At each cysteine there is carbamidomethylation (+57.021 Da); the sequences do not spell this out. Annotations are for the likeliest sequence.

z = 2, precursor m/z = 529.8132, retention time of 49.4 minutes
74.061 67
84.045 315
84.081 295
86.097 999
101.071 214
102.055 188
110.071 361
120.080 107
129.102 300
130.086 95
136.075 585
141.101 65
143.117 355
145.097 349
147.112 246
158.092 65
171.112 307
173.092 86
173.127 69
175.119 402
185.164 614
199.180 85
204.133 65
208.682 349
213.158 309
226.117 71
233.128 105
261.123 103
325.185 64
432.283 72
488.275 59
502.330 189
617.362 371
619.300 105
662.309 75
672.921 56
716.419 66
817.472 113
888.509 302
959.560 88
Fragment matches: 175.119 y(1) +R, 502.330 y(4) +LIT, 617.362 y(5) +D, 716.419 y(6) +V, 817.472 y(7) +T, 888.509 y(8) +A, 959.560 y(9) +A, 171.112 b(2) +VA, 158.092 y(1)-NH3, 325.185 b(4)-H2O, 143.117 a(2), 74.061 T immonium, 86.097 L/I immonium
Candidate: VAATVDLITR
Conf.: 0.99
Mods: none | Formula: C46H83N13O15 | Theoretical neutral mass: 1057.6132 Da | Mass error: -1.2 ppm | Explained intensity: 39% | Cleavages seen: 7 of 9 | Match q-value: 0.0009 | Organism: Felis catus | Measured neutral mass: 1057.612 Da | Stretches of unproven order: L7-T9

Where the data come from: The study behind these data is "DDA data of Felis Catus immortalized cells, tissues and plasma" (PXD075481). Taxonomy: Felis catus. Sample conditions: material: brain tissue; health: healthy. The proteins underwent trypsin digestion. The mass spectrometer used was Q Exactive HF, with HCD as the fragmentation method.